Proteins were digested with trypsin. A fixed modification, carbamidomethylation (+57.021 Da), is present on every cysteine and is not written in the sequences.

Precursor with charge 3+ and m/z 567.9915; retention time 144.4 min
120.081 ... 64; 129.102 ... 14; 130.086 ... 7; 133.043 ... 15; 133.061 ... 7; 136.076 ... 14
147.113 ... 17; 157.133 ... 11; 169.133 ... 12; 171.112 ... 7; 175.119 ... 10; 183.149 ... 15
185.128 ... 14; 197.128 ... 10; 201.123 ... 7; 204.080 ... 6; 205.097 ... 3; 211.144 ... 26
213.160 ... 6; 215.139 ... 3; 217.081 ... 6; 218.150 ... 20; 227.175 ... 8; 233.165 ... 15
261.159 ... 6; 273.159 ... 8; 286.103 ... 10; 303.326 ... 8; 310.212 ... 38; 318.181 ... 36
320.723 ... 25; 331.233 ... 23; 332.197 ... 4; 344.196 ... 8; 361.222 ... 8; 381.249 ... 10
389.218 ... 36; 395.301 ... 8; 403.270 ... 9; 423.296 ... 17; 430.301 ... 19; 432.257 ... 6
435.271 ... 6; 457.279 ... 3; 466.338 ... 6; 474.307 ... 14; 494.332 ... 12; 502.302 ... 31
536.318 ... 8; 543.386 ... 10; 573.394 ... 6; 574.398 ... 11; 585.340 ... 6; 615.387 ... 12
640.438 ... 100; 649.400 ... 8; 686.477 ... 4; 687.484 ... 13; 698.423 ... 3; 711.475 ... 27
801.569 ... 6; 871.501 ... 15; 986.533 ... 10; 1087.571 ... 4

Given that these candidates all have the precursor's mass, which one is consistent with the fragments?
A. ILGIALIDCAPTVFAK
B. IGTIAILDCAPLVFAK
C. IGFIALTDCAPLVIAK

Choice C, IGFIALTDCAPLVIAK.

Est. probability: 0.99
Fragment ions: y1 (147.113) | y2 (218.150) | y3 (331.233) | y4 (430.301) | y5 (543.386) | y6 (640.438) | y6^2 (320.723) | y7 (711.475) | y8 (871.501) | y9 (986.533) | y10 (1087.571) | b2 (171.112) | b3 (318.181) | b5 (502.302) | b6 (615.387) | y1-18 (129.102) | y1-17 (130.086) | y2-17 (201.123) | b7-18 (698.423) | a5 (474.307) | int. IA-28 (157.133) | int. PL-28 (183.149) | int. IA (185.128) | int. LT-18 (197.128) | int. GF (205.097) | int. PL (211.144) | int. LV (213.160) | int. LT (215.139) | int. TD (217.081) | int. FI-28 (233.165) | int. FI (261.159) | int. PLV (310.212) | int. FIA (332.197) | int. APLV (381.249) | int. GFIA (389.218) | int. PLVI (423.296) | int. PLVIA (494.332) | imm F (120.081) | imm C(cam) (133.043)